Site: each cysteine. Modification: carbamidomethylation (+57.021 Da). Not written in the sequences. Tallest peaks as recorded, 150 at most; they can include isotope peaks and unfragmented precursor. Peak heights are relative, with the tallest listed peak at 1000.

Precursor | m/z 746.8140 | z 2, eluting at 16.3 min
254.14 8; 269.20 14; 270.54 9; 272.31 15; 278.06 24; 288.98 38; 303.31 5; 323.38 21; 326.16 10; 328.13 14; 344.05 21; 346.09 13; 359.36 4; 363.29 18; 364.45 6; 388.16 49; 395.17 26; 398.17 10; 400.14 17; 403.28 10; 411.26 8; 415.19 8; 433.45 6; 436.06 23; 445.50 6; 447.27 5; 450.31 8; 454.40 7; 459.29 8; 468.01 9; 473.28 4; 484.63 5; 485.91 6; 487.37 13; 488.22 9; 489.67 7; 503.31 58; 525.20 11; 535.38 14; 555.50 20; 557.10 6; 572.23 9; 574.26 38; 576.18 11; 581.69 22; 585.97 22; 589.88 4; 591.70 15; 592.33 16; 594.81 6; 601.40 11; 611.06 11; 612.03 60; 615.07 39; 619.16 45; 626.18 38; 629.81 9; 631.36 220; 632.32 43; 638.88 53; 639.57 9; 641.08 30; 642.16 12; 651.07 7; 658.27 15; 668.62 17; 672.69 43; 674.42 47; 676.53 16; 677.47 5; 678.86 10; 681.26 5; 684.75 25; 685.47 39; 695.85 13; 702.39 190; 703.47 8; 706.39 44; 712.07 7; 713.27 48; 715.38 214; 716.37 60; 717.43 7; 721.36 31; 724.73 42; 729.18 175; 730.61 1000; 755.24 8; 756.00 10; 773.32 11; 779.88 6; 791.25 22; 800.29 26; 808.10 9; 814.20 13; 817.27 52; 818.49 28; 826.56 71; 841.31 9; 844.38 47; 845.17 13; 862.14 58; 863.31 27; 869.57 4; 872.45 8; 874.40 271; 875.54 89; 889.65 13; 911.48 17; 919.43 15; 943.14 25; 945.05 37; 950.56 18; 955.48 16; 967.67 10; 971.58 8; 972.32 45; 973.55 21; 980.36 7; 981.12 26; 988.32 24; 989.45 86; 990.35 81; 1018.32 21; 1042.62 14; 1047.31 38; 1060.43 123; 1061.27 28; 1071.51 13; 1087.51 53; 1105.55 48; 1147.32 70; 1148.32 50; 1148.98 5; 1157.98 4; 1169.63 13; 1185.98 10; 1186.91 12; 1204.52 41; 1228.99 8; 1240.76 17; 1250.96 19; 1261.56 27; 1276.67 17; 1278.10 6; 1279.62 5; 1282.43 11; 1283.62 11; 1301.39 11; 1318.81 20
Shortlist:
#1 SEESADGDAGADVGGR (confidence 99%)
Mass error: +4.1 ppm; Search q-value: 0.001; Precursor neutral mass: 1491.613 Da
Assignments:
288.98 → y3
388.16 → y4
503.31 → y5
574.26 → y6
619.16 → b6
631.36 → y7
632.32 → y7 iso1
638.88 → y14++
702.39 → y8
703.47 → y8 iso1
791.25 → b8
800.29 → y9-NH3
817.27 → y9
844.38 → b9-H2O
874.40 → y10
875.54 → y10 iso1
989.45 → y11
1060.43 → y12
1061.27 → y12 iso1
1087.51 → b12-H2O
1105.55 → b12
1204.52 → b13
1261.56 → b14

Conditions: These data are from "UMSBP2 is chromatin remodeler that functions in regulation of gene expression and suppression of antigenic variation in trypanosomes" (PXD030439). The sample material stems from Trypanosoma brucei. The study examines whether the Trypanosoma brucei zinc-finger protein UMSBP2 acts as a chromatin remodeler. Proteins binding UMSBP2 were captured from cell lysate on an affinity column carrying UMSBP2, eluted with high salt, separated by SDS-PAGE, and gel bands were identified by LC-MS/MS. Conditions of this sample: material: cell lysate; treatment: affinity pull-down with TbUMSBP2 bait; extract: high-salt eluate, SDS-PAGE gel band, tryptic digest. Peptides were produced with trypsin as the protease. Measured on LTQ Orbitrap (CID). Fragment m/z values are accurate only to about 0.5.